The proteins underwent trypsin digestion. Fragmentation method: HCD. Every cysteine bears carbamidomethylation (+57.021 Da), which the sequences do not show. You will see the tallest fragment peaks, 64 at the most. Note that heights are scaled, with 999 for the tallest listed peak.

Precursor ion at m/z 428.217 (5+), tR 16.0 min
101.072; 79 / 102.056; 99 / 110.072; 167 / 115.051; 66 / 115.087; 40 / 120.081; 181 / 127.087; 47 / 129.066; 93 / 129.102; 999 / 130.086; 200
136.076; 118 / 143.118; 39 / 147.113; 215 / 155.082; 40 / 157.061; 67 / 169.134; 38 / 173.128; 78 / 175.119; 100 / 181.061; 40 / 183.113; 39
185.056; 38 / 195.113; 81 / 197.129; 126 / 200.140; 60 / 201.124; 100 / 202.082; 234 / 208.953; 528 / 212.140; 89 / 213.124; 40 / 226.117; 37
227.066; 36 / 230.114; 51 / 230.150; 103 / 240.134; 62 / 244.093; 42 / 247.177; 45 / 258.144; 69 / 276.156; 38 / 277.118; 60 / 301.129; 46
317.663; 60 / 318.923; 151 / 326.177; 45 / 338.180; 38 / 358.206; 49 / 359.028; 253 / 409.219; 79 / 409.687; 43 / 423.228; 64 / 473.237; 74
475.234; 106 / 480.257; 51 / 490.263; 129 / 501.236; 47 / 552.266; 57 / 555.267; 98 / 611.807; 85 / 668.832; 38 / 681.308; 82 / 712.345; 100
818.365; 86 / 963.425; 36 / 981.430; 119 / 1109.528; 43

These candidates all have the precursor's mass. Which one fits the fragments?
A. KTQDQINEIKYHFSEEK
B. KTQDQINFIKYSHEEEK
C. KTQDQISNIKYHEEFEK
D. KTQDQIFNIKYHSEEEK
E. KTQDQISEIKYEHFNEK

C, sequence KTQDQISNIKYHEEFEK.

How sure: 99%
Fragment ions: y1 147.113, y2 276.156, y3 423.228, y4 552.266, y5 681.308, y6 818.365, y6^2+ 409.687, y7 981.430, y8 1109.528, y8^2+ 555.267, y9^2+ 611.807, y10^2+ 668.832, y11^2+ 712.345, y11^3+ 475.234, b2 230.150, b3 358.206, b4 473.237, y1-18 129.102, y1-17 130.086, y2-18 258.144, y7-18 963.425, b2-18 212.140, b2-17 213.124, immonium Q 101.072, immonium E 102.056, immonium H 110.072, immonium F 120.081, immonium Y 136.076